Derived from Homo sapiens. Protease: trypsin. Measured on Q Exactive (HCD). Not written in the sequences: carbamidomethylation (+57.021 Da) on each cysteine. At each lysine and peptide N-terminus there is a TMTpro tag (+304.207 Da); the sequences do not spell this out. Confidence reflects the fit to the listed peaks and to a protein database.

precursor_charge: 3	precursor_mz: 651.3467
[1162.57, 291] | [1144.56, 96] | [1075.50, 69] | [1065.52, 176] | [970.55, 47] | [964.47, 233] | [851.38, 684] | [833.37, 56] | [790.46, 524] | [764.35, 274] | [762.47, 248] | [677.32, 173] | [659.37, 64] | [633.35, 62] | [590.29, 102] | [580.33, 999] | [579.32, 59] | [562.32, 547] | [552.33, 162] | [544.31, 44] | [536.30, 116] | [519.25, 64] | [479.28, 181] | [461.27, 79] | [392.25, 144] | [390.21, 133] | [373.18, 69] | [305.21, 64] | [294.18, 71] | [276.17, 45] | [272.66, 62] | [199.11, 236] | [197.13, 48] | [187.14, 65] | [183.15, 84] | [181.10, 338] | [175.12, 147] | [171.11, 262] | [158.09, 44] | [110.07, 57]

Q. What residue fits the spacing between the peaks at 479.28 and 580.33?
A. Gap 101.05: threonine (T), residue mass 101.05.

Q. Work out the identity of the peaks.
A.
m/z 175.12: y1
m/z 276.17: y2
m/z 390.21: y3
m/z 519.25: y4
m/z 590.29: y5
m/z 677.32: y6
m/z 764.35: y7
m/z 851.38: y8
m/z 964.47: y9
m/z 1065.52: y10
m/z 1162.57: y11
m/z 392.25: b1
m/z 479.28: b2
m/z 580.33: b3
m/z 790.46: b5
m/z 158.09: y1-NH3
m/z 373.18: y3-NH3
m/z 833.37: y8-H2O
m/z 1144.56: y11-H2O
m/z 461.27: b2-H2O
m/z 562.32: b3-H2O
m/z 659.37: b4-H2O
m/z 970.55: b7-H2O
m/z 552.33: a3
m/z 762.47: a5
m/z 171.11: internal TP-CO
m/z 181.10: internal TP-H2O
m/z 199.11: internal TP
m/z 305.21: cleaved tag

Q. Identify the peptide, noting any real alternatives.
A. SSTPLPTISSSAENTR
Reliability: 0.99

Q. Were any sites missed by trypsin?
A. No site was missed.

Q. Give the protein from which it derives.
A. Lamina-associated polypeptide 2, isoform alpha (TMPO, P42166), residues 158 to 173.

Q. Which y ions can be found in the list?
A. y1, y2, y3, y4, y5, y6, y7, y8, y9, y10 and y11.